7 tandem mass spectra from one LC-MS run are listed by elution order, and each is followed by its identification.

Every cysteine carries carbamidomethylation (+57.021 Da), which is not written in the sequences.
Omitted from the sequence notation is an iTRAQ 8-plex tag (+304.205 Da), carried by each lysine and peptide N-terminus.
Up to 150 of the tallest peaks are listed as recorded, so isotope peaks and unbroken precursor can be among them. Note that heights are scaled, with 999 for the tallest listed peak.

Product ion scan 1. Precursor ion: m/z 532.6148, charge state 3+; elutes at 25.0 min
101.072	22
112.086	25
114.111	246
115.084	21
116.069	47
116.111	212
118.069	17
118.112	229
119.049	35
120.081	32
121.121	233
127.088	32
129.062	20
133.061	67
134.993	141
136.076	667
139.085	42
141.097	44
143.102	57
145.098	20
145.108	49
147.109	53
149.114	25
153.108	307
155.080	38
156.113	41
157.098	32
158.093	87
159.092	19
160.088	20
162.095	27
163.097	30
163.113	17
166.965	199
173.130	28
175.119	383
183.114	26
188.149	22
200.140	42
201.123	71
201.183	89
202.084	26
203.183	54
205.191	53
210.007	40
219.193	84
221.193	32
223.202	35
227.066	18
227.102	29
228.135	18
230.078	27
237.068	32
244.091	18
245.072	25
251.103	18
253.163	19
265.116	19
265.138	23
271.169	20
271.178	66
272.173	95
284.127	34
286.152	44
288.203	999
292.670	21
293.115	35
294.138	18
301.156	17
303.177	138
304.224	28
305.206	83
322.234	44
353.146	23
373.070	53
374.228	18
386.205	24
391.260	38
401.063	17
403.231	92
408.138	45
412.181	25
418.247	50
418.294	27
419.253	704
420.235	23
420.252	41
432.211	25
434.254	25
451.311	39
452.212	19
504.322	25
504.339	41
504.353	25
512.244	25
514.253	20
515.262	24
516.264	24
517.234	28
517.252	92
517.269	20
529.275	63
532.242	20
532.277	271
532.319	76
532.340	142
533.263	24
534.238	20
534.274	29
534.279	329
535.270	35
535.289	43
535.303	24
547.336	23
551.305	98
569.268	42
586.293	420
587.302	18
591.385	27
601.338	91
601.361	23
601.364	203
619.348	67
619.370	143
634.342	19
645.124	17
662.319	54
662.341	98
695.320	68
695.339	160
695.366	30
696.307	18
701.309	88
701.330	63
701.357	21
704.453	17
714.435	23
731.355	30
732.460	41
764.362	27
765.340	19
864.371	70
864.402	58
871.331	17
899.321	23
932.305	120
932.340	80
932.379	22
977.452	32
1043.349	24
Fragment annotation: 175.12: y1 | 303.18: y2 | 432.21: y3 | 529.28: y4 | 265.14: y4^2 | 586.29: y5 | 701.33: y6 | 864.37: y7 | 977.45: y8 | 419.25: b1 | 619.37: b3 | 732.46: b4 | 158.09: y1-NH3 | 286.15: y2-NH3 | 512.24: y4-NH3 | 569.27: y5-NH3 | 601.36: b3-H2O | 714.44: b4-H2O | 391.26: a1 | 504.34: a2 | 591.39: a3 | 412.18: int. GPEQ | 112.09: imm. R-NH3 | 136.08: imm. Y | 114.11: tag reporter | 116.11: tag reporter | 118.11: tag reporter | 121.12: tag reporter
Call: NLSIYDGPEQR, confident, 99%

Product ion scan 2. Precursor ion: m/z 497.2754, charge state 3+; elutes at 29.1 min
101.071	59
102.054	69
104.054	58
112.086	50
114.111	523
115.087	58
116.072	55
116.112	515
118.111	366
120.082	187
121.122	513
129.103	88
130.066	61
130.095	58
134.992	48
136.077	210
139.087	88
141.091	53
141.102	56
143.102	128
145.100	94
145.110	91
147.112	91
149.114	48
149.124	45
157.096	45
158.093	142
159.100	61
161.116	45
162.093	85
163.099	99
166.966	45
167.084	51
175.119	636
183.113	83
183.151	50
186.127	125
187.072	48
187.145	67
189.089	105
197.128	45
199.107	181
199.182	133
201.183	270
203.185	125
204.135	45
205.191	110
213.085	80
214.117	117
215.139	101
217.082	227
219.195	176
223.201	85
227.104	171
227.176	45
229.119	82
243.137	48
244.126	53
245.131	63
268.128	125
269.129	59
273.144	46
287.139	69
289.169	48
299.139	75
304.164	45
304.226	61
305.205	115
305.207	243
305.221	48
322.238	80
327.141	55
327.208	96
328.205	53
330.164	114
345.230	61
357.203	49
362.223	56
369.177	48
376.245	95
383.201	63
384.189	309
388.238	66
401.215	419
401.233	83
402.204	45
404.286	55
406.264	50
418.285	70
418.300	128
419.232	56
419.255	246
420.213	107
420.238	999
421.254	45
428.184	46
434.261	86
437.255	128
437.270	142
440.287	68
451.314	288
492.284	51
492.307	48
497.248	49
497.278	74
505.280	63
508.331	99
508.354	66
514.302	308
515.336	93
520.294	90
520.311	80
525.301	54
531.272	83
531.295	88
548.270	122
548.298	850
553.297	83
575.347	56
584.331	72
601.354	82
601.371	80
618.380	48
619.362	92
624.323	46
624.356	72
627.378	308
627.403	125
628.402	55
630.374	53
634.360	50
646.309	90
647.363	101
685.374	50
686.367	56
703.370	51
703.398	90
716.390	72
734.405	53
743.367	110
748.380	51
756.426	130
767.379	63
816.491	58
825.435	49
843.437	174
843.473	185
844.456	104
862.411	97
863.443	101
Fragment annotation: 175.12: y1 | 304.16: y2 | 401.22: y3 | 514.30: y4 | 627.38: y5 | 756.43: y6 | 843.47: y7 | 420.24: b1 | 548.30: b2 | 647.36: b3 | 734.41: b4 | 863.44: b5 | 158.09: y1-NH3 | 287.14: y2-NH3 | 383.20: y3-H2O | 384.19: y3-NH3 | 825.44: y7-H2O | 531.27: b2-NH3 | 716.39: b4-H2O | 520.31: a2 | 619.36: a3 | 497.28: p^3 | 330.16: int. SEL | 101.07: imm. Q | 102.05: imm. E | 112.09: imm. R-NH3 | 114.11: tag reporter | 116.11: tag reporter | 118.11: tag reporter | 121.12: tag reporter
Call: DQVSELLPER, confident, 99%

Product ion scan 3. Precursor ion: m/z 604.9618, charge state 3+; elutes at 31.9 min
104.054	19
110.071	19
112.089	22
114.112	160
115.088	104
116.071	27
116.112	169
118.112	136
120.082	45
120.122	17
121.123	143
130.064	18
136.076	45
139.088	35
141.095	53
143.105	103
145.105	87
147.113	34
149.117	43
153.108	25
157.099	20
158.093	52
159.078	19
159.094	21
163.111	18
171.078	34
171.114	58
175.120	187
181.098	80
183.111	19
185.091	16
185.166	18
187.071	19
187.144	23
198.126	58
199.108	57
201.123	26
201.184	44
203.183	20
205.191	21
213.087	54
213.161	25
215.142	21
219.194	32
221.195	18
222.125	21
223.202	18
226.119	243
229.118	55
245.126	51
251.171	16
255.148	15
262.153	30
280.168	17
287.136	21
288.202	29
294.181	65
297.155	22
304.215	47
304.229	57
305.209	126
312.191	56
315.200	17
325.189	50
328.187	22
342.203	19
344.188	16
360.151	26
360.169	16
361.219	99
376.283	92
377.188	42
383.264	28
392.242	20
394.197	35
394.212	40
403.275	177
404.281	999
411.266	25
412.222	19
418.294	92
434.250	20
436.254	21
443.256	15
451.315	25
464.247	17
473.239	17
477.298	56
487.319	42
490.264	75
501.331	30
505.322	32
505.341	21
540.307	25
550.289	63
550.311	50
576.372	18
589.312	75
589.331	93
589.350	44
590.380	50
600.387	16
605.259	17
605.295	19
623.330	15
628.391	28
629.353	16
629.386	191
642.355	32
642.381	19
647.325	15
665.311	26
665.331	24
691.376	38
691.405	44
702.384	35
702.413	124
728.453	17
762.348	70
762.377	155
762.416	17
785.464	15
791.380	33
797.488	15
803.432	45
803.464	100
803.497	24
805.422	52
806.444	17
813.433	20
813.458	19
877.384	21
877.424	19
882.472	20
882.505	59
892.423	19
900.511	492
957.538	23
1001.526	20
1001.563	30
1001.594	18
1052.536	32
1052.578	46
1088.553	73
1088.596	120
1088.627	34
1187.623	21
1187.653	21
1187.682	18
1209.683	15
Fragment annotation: 175.12: y1 | 550.29: y4 | 665.33: y5 | 762.38: y6 | 418.29: b1 | 505.32: b2 | 576.37: b3 | 691.41: b4 | 805.42: b5 | 158.09: y1-NH3 | 287.14: y2-NH3 | 647.33: y5-H2O | 487.32: b2-H2O | 104.05: imm. M | 305.21: cleaved tag | 114.11: tag reporter | 116.11: tag reporter | 118.11: tag reporter | 120.12: tag reporter
Call: LSADNMDPDFVER, probable, 90%

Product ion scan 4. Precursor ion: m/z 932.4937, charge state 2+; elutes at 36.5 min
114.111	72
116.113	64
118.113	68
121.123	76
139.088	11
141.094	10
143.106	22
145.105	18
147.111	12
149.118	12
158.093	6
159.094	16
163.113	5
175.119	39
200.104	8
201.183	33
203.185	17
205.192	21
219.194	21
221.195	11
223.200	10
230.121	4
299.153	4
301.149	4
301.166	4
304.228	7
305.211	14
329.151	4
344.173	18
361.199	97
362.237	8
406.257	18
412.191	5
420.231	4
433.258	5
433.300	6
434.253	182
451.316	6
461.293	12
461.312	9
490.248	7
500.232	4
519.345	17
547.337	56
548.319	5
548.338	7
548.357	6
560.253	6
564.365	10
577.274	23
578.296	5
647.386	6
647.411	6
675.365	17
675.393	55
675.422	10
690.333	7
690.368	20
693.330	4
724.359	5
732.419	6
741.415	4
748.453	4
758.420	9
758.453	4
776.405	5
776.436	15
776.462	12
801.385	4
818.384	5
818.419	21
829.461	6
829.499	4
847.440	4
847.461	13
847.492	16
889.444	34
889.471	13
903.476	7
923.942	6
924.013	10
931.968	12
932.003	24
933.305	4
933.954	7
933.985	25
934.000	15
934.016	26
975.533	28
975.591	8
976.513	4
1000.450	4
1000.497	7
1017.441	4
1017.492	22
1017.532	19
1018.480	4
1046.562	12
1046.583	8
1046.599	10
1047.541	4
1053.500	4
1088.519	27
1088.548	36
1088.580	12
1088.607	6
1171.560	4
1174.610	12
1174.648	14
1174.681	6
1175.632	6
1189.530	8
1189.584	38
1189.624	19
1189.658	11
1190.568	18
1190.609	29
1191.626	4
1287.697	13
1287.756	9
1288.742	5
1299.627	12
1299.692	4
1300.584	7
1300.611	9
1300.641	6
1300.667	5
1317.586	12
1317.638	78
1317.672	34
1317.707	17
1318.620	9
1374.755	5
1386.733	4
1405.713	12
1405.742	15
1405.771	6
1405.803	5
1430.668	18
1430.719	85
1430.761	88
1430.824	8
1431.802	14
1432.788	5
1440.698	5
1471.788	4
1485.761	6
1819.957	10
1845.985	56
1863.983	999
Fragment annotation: 175.12: y1 | 361.20: y2 | 577.27: y4 | 690.37: y5 | 818.42: y6 | 889.44: y7 | 1017.49: y8 | 1088.55: y9 | 1189.58: y10 | 1317.64: y11 | 1430.72: y12 | 434.25: b1 | 547.34: b2 | 675.39: b3 | 776.44: b4 | 847.49: b5 | 975.53: b6 | 1046.56: b7 | 1174.65: b8 | 1287.70: b9 | 1374.76: b10 | 158.09: y1-NH3 | 344.17: y2-NH3 | 560.25: y4-NH3 | 801.39: y6-NH3 | 1000.50: y8-NH3 | 1171.56: y10-H2O | 1299.63: y11-H2O | 1300.61: y11-NH3 | 758.42: b4-H2O | 829.46: b5-H2O | 1485.76: b11-H2O | 406.26: a1 | 519.35: a2 | 647.41: a3 | 1863.98: p | 301.15: int. QTA | 159.09: imm. W | 305.21: cleaved tag | 114.11: tag reporter | 116.11: tag reporter | 118.11: tag reporter | 121.12: tag reporter | 548.34: b2 13C
Call: ELQTAQAQLSEWR, confident, 99%

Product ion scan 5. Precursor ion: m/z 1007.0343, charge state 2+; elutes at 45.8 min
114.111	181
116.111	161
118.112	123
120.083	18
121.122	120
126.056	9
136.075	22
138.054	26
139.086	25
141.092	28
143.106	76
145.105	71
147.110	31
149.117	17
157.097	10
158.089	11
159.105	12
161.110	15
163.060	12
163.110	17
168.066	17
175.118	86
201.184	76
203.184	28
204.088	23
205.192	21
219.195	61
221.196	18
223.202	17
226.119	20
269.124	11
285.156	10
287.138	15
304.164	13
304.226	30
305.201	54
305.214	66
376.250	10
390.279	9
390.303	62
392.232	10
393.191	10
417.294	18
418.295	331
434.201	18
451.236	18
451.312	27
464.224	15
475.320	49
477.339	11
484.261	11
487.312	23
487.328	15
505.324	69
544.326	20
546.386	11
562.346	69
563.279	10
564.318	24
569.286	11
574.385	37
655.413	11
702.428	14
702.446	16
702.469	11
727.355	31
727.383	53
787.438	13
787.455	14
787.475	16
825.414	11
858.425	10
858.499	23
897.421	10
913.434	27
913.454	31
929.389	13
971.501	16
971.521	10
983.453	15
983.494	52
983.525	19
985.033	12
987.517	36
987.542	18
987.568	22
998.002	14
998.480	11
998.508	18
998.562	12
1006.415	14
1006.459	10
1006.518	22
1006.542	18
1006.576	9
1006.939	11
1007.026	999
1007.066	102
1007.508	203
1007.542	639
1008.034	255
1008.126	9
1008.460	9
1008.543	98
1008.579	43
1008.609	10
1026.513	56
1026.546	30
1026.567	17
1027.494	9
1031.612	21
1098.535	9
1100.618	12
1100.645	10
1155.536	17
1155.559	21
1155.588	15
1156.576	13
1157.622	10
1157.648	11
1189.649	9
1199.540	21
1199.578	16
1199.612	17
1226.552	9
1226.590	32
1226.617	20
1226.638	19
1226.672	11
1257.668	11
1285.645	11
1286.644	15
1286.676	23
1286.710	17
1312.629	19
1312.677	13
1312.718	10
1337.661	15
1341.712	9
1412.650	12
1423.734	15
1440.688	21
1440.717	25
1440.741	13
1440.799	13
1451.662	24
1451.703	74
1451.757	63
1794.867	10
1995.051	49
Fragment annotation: 175.12: y1 | 304.16: y2 | 451.24: y3 | 564.32: y4 | 727.38: y5 | 913.43: y7 | 1026.51: y8 | 1155.56: y9 | 1226.62: y10 | 1451.70: y12 | 418.30: b1 | 505.32: b2 | 562.35: b3 | 787.46: b5 | 858.50: b6 | 987.54: b7 | 1100.62: b8 | 1157.65: b9 | 1286.68: b10 | 158.09: y1-NH3 | 287.14: y2-NH3 | 434.20: y3-NH3 | 569.29: y9-H2O^2 | 1337.66: y11-NH3 | 487.31: b2-H2O | 390.30: a1 | 477.34: a2 | 1007.03: p^2 | 136.08: imm. Y | 305.21: cleaved tag | 114.11: tag reporter | 116.11: tag reporter | 118.11: tag reporter | 121.12: tag reporter
Call: LSGPQAELGEYLFER, confident, 99%

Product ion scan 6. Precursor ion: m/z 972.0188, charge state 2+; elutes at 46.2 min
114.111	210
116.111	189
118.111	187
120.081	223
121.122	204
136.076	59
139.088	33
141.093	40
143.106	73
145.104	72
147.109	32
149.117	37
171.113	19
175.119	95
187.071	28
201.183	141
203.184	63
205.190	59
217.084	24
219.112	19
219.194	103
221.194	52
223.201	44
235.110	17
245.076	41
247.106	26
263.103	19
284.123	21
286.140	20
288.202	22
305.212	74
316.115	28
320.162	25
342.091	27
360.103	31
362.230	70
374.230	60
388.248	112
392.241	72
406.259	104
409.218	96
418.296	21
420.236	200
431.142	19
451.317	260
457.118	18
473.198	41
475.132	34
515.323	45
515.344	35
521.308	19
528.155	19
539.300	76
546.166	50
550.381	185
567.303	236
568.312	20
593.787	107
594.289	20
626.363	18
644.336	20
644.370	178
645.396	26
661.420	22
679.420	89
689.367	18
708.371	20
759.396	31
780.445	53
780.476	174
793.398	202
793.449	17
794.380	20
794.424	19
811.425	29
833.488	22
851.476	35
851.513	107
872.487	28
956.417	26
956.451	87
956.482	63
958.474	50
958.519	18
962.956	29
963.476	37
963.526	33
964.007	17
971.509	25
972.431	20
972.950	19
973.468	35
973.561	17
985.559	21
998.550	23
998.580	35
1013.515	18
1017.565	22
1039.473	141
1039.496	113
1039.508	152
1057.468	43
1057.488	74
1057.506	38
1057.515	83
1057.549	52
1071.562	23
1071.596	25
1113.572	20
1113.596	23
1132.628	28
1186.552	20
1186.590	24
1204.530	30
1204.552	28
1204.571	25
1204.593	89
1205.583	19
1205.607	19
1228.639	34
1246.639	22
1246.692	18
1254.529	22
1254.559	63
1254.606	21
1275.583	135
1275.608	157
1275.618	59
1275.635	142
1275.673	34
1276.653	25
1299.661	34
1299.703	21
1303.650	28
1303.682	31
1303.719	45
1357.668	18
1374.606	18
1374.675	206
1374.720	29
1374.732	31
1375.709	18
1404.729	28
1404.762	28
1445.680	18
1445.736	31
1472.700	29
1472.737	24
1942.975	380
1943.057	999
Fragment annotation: 175.12: y1 | 288.20: y2 | 515.32: y4 | 644.37: y5 | 759.40: y6 | 872.49: y7 | 985.56: y8 | 1132.63: y9 | 1246.69: y10 | 1303.72: y11 | 1404.76: y12 | 392.24: b1 | 539.30: b2 | 811.43: b5 | 958.47: b6 | 1071.56: b7 | 1299.70: b9 | 626.36: y5-H2O | 1228.64: y10-H2O | 521.31: b2-H2O | 793.40: b5-H2O | 794.38: b5-NH3 | 963.53: p-NH3^2 | 1943.06: p | 305.21: cleaved tag | 114.11: tag reporter | 116.11: tag reporter | 118.11: tag reporter | 121.12: tag reporter
Call: SFTGNFIIDENILR, probable, 90%

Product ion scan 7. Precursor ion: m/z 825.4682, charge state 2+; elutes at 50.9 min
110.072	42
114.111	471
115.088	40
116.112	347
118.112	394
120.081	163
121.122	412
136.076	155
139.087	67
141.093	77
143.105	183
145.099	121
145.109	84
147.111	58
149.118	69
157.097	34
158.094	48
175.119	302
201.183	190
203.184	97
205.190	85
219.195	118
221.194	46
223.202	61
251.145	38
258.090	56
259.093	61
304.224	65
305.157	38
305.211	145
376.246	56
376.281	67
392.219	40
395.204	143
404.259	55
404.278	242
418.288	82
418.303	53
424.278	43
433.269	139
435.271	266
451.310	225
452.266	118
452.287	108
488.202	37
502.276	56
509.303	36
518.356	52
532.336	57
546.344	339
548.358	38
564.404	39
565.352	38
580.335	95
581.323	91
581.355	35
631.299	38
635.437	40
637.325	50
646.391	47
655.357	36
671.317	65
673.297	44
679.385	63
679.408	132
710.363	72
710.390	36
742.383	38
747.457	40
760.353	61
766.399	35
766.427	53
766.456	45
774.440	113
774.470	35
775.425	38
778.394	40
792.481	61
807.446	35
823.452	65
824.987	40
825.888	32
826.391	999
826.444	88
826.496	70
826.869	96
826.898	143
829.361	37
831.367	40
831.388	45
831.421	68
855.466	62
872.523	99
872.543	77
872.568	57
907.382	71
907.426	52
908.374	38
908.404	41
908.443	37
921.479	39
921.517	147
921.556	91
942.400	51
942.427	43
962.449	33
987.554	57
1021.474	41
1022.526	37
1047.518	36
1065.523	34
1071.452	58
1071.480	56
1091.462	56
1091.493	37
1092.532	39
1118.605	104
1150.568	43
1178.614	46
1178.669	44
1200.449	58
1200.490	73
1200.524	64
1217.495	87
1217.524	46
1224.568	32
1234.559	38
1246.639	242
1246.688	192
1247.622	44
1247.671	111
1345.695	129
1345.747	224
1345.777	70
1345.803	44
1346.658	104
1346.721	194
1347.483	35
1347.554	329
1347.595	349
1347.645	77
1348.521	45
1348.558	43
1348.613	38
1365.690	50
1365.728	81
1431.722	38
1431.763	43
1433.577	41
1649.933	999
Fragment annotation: 175.12: y1 | 872.54: y7 | 987.55: y8 | 1118.61: y9 | 1246.69: y10 | 404.28: b1 | 532.34: b2 | 778.39: b4 | 1022.53: b6 | 1150.57: b7 | 158.09: y1-NH3 | 1345.70: b9-NH3 | 376.28: a1 | 1649.93: p | 305.21: cleaved tag | 114.11: tag reporter | 116.11: tag reporter | 118.11: tag reporter | 121.12: tag reporter
Call: VQMDMLQVLLR, probable, 90%

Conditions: Source species: Felis catus. The sample: time: 7 days post-infection. Digestion was done with trypsin. The measurements were made on TripleTOF 5600.